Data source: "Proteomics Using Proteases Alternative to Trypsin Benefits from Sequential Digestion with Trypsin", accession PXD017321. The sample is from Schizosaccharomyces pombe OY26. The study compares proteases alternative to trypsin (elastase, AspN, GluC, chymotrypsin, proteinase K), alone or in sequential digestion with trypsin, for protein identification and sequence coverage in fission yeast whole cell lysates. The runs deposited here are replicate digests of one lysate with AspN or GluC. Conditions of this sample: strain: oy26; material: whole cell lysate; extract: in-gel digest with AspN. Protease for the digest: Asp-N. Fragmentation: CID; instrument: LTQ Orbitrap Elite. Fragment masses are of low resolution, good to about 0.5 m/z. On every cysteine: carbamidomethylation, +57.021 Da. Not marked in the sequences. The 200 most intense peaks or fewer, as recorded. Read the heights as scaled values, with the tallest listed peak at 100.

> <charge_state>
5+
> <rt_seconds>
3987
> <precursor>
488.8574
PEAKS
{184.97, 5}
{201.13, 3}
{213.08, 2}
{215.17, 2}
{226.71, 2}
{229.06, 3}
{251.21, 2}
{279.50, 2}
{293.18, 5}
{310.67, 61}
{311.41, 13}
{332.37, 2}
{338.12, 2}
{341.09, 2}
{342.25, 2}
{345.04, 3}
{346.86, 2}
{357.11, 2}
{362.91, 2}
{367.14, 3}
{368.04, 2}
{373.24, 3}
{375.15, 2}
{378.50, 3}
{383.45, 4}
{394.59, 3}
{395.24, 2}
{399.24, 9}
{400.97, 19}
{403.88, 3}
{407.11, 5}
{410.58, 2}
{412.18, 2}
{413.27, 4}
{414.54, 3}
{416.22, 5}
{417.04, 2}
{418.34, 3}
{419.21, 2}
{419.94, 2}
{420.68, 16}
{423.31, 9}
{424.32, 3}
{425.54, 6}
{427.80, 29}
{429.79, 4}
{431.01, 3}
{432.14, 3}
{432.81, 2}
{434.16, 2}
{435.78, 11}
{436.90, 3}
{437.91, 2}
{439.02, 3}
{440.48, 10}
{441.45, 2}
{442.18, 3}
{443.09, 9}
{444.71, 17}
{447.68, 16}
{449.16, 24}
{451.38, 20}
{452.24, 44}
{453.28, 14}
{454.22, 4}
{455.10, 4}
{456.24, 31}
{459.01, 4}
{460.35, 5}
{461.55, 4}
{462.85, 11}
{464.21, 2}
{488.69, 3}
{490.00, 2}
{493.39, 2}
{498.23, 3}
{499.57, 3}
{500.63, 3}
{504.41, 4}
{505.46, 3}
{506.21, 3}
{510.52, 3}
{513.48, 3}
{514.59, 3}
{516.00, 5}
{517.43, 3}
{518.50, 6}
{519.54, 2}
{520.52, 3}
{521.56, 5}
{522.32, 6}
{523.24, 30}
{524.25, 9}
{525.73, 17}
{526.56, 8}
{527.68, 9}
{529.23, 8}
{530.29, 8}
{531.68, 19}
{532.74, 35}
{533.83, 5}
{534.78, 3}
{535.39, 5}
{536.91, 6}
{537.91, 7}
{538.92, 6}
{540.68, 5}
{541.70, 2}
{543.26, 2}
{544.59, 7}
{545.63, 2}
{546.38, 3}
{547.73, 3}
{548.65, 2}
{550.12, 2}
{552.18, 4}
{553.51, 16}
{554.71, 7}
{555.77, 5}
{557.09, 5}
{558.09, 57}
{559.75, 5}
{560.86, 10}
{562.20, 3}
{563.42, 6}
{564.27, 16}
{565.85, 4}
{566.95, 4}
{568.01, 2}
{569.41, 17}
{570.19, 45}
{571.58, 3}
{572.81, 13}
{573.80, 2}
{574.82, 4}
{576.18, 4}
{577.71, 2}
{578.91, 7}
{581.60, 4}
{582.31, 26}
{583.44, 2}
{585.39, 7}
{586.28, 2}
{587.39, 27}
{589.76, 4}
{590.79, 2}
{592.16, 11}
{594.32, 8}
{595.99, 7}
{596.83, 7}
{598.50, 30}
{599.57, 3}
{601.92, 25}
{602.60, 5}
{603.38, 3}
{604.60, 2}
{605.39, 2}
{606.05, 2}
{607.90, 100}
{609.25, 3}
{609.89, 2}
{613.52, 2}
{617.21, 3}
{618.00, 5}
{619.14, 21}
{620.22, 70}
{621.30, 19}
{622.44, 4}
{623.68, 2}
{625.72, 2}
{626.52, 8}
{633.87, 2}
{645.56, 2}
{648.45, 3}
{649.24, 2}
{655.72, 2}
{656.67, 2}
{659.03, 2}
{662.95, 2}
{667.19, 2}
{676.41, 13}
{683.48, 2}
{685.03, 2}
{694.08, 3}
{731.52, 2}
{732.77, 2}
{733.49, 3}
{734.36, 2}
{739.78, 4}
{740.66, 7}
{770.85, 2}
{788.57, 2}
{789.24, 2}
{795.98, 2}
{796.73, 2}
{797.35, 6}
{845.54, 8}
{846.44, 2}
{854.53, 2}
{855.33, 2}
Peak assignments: 213.08: b2, 310.67: y5 2+, 451.38: b12 3+, 452.24: y3, 453.28: y3 isotope, 498.23: b4, 523.24: y4, 524.25: y4 isotope, 527.68: b9 2+, 558.09: y14 3+, 570.19: b15 3+, 601.92: y10 2+, 607.90: b16 3+, 620.22: y5, 621.30: y5 isotope, 676.41: b12 2+
Proposed sequence: DPERSPSERPSLKIDIPANRY
Match confidence: 99%
Close rivals: none close
Calculated monoisotopic mass: 2439.2506 Da
Bond coverage: 10 of 20
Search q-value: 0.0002
Protein's organism: Schizosaccharomyces pombe
Neutral mass: 2439.251 Da
Residues the ladder does not order: D1-P2, E3-R4, S5-S7, E8-R9, P10-S11, K13-D15, N19-Y21